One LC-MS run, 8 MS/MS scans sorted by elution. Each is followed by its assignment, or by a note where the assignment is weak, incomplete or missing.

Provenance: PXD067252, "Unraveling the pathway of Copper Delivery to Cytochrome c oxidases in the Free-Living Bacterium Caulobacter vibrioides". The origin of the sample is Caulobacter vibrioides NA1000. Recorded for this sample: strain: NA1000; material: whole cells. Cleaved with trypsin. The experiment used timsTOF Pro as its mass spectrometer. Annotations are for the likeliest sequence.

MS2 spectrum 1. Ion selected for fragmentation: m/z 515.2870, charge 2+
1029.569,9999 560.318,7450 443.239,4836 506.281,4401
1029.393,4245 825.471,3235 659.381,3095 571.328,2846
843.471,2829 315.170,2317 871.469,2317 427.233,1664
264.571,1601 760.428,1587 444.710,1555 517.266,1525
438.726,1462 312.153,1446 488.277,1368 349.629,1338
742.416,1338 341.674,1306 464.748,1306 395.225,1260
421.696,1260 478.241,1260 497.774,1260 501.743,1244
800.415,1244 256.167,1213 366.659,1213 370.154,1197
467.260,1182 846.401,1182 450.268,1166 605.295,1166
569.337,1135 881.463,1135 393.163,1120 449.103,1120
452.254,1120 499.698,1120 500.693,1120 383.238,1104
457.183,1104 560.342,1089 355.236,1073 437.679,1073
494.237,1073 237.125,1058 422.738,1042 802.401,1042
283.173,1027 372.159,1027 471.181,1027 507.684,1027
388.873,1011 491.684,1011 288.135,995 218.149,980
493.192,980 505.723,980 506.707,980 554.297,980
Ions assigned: y5 at 560.32, y6 at 659.38, y7 at 760.43, y8 at 843.47, b6 at 569.34, y4-H2O at 443.24, y7-H2O at 742.42, y8-H2O at 825.47, b5-H2O at 452.25, precursor-H2O++ at 506.28, precursor at 1029.57
Candidate peptides:
* SVT(-h2o)TVVQASR, about even, 50%
* SVTT(-h2o)VVQASR, less likely, 35%
* none of these, less likely, 15%
Same sequence; the site is what is uncertain.

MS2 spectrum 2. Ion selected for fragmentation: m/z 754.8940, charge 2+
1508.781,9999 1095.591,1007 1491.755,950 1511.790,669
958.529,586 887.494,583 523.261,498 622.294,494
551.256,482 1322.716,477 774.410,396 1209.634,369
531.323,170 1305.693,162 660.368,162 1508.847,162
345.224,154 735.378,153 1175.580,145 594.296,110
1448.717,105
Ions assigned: y3 at 345.22, y5 at 531.32, y6 at 660.37, y7 at 774.41, y8 at 887.49, y9 at 958.53, y10 at 1095.59, y11 at 1209.63, y12 at 1322.72, b5 at 551.26, b6 at 622.29, b7 at 735.38, y12-NH3 at 1305.69, a5 at 523.26, a6 at 594.30, precursor at 1508.78
Candidate peptides:
* ADLNHALNESVAVR, almost certain, 99%

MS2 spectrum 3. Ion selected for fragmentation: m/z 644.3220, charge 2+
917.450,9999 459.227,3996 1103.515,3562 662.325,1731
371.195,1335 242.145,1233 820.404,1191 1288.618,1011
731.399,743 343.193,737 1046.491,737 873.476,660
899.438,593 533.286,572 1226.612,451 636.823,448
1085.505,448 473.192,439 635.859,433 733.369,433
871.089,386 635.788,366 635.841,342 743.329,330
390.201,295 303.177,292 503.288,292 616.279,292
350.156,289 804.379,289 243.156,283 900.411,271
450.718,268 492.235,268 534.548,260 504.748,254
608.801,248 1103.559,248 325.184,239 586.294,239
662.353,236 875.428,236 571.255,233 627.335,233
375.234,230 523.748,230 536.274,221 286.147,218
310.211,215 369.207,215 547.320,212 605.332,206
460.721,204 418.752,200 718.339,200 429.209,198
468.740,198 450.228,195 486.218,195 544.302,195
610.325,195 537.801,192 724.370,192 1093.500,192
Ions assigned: y2 at 303.18, y4 at 533.29, y5 at 662.33, y6 at 733.37, y7 at 820.40, y8 at 917.45, y8++ at 459.23, y9 at 1046.49, y9++ at 523.75, y10 at 1103.52, y11++ at 608.80, b3 at 242.15, b4 at 371.20, y2-NH3 at 286.15, y8-H2O at 899.44, y8-NH3 at 900.41, y8-NH3++ at 450.72, y10-H2O at 1085.51, b5-H2O at 450.23
Candidate peptides:
* AIGEPSAEMVQR, almost certain, 99%

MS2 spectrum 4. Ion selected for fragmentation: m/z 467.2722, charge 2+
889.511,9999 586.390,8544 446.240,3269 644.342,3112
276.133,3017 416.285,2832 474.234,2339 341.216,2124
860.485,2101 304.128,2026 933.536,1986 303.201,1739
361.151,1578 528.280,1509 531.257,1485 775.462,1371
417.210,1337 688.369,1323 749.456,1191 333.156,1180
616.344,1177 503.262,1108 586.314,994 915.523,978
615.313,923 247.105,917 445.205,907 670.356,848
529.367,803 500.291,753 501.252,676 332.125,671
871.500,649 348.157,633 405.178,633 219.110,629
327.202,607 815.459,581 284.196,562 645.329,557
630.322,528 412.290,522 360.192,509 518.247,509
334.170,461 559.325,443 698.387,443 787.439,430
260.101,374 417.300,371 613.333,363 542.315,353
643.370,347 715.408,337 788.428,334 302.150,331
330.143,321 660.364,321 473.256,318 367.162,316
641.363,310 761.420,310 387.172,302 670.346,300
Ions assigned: y3 at 303.20, y4 at 416.29, y5 at 529.37, y6 at 586.39, y7 at 749.46, b3 at 348.16, b4 at 405.18, b7 at 688.37, b8 at 787.44, y8-NH3 at 815.46, b3-H2O at 330.14, b4-H2O at 387.17, b6-H2O at 613.33, b7-H2O at 670.36, precursor at 933.54, int GII at 284.20, int T(-h2o)YG at 304.13, int GIIG at 341.22
Candidate peptides:
* TT(-h2o)YGIIGVK, about even, 50%
* T(-h2o)TYGIIGVK, about even, 40%
Same sequence; the site is what is uncertain.

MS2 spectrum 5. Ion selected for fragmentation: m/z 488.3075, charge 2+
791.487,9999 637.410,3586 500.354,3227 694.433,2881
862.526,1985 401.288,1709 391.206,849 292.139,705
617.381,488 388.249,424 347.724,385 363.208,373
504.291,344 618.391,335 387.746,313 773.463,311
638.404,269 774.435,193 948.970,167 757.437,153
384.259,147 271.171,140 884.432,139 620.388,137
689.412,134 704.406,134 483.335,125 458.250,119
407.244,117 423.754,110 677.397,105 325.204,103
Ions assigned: y3 at 401.29, y4 at 500.35, y5 at 637.41, y6 at 694.43, y6++ at 347.72, y7 at 791.49, y8 at 862.53, y2-NH3 at 271.17, y3-NH3 at 384.26, y5-NH3 at 620.39, b5-H2O at 458.25, int PGH at 292.14, int PGHV at 391.21, int PGHVL at 504.29
Candidate peptides:
* LAPGHVLLR, almost certain, 99%

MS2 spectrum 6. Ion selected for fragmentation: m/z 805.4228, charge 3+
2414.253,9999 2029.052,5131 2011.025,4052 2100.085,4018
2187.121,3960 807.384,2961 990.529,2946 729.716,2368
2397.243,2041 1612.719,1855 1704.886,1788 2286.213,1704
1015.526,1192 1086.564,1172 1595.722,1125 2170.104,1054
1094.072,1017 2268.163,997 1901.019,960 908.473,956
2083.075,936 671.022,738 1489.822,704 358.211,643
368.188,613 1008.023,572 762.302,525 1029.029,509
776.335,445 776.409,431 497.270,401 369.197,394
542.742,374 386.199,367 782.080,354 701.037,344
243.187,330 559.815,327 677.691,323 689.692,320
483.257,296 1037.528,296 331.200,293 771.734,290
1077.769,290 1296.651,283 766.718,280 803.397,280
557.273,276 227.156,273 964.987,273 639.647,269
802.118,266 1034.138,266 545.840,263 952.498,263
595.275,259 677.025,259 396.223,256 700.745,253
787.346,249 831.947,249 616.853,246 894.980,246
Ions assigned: y3 at 331.20, y9 at 990.53, y10++ at 559.82, y16 at 1704.89, y18 at 1901.02, y19 at 2029.05, y20 at 2100.09, y21 at 2187.12, y21++ at 1094.07, y21+++ at 729.72, y22 at 2286.21, b5 at 386.20, b14 at 1296.65, b23 at 2268.16, y19-H2O at 2011.03, y20-NH3 at 2083.08, y21-NH3 at 2170.10, b5-H2O at 368.19, a5 at 358.21, precursor at 2414.25, int AQT(-h2o)L at 396.22
Candidate peptides:
* AGVSAQT(-h2o)LSEADALKPTFNSLSPK, less likely, 35%
* none of these, more likely than not, 65%

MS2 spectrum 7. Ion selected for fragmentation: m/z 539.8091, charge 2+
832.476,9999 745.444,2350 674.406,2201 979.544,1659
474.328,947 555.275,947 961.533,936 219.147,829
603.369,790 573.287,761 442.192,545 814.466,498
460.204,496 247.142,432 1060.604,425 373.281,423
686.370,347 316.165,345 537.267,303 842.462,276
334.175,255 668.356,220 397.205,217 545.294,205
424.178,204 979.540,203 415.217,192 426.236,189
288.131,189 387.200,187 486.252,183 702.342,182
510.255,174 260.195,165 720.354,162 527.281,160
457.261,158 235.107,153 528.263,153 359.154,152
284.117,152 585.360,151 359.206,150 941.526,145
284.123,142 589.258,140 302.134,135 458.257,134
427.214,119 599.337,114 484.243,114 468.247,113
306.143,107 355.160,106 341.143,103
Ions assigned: y2 at 260.20, y3 at 373.28, y4 at 474.33, y5 at 603.37, y6 at 674.41, y7 at 745.44, y8 at 832.48, y9 at 979.54, b2 at 247.14, b3 at 334.18, y5-H2O at 585.36, y8-H2O at 814.47, y9-H2O at 961.53, b3-H2O at 316.17, b4-H2O at 387.20, a2 at 219.15, int FS at 235.11, int AET-H2O at 284.12, int FSA-H2O at 288.13, int AET at 302.13, int FSA at 306.14, int SAAE at 359.15, int AETL at 415.22, int ETLL at 457.26
Candidate peptides:
* VFSAAETLLK, almost certain, 99%

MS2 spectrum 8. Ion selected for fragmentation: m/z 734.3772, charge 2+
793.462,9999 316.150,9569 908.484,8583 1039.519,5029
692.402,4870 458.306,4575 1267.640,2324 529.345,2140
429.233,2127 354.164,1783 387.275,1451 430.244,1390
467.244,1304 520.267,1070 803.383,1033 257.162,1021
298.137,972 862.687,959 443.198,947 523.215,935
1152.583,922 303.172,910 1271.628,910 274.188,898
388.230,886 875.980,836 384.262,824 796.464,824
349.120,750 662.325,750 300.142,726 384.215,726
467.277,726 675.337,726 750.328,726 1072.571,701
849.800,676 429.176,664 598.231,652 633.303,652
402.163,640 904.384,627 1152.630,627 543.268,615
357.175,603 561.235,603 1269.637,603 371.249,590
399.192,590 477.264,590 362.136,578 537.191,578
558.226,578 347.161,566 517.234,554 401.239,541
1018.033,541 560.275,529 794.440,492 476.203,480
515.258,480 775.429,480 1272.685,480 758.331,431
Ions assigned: y2 at 274.19, y3 at 387.28, y4 at 458.31, y5 at 529.35, y6 at 692.40, y7 at 793.46, y8 at 908.48, y9 at 1039.52, y9++ at 520.27, y10 at 1152.63, y11 at 1267.64, b3 at 316.15, b4 at 429.23, b5 at 560.28, y2-NH3 at 257.16, y7-H2O++ at 388.23, b3-H2O at 298.14, b7-H2O at 758.33, a4 at 401.24
Candidate peptides:
* SLDLMDTYAALVR, almost certain, 99%